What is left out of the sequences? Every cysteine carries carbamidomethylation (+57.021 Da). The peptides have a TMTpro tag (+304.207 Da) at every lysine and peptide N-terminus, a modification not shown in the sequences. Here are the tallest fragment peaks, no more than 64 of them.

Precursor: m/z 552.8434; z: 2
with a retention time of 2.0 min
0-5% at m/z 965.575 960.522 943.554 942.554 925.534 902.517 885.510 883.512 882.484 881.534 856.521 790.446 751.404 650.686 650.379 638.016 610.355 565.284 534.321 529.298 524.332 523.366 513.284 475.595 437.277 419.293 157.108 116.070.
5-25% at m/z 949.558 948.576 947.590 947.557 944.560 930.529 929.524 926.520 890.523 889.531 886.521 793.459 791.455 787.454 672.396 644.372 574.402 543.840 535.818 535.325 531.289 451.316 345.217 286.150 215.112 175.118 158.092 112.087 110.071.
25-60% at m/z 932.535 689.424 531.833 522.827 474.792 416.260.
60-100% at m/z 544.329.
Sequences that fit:
1. RLDLAGR	possible, 55%
2. RLDIAGR	unlikely, 25%
3. RIDIAGR	unlikely, 15%
Mass alone cannot separate the I and L versions.
Measured neutral mass: 1103.672 Da
Marked peaks (top candidate):
imm R-NH3: 112.087
y1-H2O: 157.108
y1-NH3: 158.092
y1: 175.118
y2-NH3: 215.112
y3-NH3: 286.150
y4: 416.260
b5^2: 437.277
y5-H2O: 513.284
y5: 531.289
p-H2O^2: 543.840
p-NH3^2: 544.329
b2: 574.402
y6: 644.372
b3-NH3: 672.396
b3: 689.424
b5-NH3: 856.521

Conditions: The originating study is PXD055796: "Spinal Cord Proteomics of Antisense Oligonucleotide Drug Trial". This sample is of Homo sapiens origin. Conditions of this sample: run type: fraction series; material: spinal cord tissue; extract: high-pH reversed-phase peptide fraction; fraction: 86. Digestion was done with trypsin. Spectra from Orbitrap Astral, fragmentation method HCD.